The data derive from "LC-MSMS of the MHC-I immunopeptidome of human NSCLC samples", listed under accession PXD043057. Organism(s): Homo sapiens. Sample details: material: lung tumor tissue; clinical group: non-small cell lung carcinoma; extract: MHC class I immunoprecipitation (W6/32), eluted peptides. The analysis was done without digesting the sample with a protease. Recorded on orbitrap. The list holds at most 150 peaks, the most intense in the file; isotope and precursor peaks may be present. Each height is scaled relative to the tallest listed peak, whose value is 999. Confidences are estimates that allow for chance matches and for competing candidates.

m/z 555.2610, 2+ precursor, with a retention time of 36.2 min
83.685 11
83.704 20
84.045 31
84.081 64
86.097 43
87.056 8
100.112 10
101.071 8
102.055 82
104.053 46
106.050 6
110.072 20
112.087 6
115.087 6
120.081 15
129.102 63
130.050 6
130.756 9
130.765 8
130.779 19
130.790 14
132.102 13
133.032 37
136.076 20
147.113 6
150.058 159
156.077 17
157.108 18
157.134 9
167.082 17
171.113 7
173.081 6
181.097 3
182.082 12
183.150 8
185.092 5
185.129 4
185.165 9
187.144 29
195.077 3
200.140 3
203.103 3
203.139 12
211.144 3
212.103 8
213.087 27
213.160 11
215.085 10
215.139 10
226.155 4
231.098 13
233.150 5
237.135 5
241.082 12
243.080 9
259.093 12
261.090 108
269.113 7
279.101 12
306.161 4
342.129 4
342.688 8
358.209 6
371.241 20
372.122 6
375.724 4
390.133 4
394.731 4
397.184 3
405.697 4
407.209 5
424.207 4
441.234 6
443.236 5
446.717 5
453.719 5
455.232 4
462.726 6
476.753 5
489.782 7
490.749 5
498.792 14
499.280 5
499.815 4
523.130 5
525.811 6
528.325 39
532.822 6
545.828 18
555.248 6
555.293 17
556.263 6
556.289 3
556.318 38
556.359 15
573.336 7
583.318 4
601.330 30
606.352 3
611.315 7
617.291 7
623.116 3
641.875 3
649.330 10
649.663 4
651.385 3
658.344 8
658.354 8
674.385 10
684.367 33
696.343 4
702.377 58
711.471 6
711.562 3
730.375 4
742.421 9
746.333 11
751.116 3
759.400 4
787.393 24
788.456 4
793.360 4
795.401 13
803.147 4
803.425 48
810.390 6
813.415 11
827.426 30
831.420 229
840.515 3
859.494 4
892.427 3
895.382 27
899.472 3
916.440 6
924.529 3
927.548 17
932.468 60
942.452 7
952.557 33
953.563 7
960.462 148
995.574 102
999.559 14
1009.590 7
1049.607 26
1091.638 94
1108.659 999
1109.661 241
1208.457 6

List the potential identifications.
TIRETTEEM
Confidence: 0.99

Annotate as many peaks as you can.
imm. E-H2O	84.045
imm. L/I	86.097
imm. E	102.055
imm. M	104.053
imm. R-NH3	112.087
y1	150.058
a2	187.144
b2	215.139
y2-H2O	261.090
y2	279.101
b6-H2O^2	342.688
b3	371.241
y3-H2O	390.133
b7-H2O^2	407.209
a5	573.336
b5-H2O	583.318
b5	601.330
a6	674.385
b6-H2O	684.367
b6	702.377
a7	803.425
b7-H2O	813.415
b7	831.420
y7	895.382
a8	932.468
b8-H2O	942.452
b8	960.462

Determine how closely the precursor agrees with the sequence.
That is an error of +0.4 ppm, since the calculated m/z is 555.2608.